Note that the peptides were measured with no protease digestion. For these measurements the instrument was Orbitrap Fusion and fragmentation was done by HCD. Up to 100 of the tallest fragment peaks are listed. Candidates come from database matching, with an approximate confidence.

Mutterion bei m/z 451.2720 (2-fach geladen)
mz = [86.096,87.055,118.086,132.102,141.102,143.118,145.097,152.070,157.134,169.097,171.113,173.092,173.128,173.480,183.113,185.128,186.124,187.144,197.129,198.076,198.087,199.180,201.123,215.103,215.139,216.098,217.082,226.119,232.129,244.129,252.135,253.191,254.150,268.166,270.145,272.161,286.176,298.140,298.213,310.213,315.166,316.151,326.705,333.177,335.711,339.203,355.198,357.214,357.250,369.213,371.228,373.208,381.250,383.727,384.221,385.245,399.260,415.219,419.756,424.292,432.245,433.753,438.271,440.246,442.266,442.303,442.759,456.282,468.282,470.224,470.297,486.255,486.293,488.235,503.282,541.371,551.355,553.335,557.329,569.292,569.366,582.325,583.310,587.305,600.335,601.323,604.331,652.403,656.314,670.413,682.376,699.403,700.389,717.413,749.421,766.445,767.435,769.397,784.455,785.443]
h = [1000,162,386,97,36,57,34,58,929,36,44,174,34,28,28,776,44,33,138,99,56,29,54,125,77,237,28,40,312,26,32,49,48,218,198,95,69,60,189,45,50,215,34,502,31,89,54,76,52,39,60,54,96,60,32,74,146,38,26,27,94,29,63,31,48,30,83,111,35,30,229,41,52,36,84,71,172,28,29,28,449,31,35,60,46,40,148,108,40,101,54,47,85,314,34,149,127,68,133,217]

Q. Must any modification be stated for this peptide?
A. No reportable modification.

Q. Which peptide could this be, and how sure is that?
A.
- ALLTAVTNV [near certain]

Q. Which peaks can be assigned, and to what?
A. imm L/I = 86.096, imm N = 87.055, y1 = 118.086, internal-AV-CO = 143.118, internal-TA-CO = 145.097, a2 = 157.134, internal-AV = 171.113, internal-TA = 173.092, internal-VT-CO = 173.128, internal-VT-H2O = 183.113, b2 = 185.128, internal-LT-CO = 187.144, internal-LT-H2O = 197.129, internal-TN-H2O = 198.087, internal-VT = 201.123, y2-NH3 = 215.103, internal-LT = 215.139, internal-TN = 216.098, y2 = 232.129, internal-TAV-H2O = 254.150, internal-LTA-H2O = 268.166, internal-TAV = 272.161, internal-LTA = 286.176, b3 = 298.213, y3-H2O = 315.166, y3-NH3 = 316.151, y3 = 333.177, internal-TAVT = 373.208, b4-H2O = 381.250, internal-LTAV = 385.245, b4 = 399.260, y4-NH3 = 415.219, y4 = 432.245, p-H2O++ = 442.266, a5 = 442.303, p-NH3++ = 442.759, b5 = 470.297, y5-NH3 = 486.255, y5 = 503.282, a6 = 541.371, b6-H2O = 551.355, b6 = 569.366, y6-NH3 = 587.305, y6 = 604.331, b7-H2O = 652.403, b7 = 670.413, y7-H2O = 699.403, y7-NH3 = 700.389, y7 = 717.413, b8-H2O = 766.445, b8-NH3 = 767.435, b8 = 784.455

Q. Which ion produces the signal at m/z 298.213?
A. The ion b3 gives the peak at m/z 298.213; it corresponds to the first 3 residues (ALL), charge 1+.

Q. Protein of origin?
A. LEM domain-containing protein 2 (LEMD2, Q8NC56), residues 372 to 380.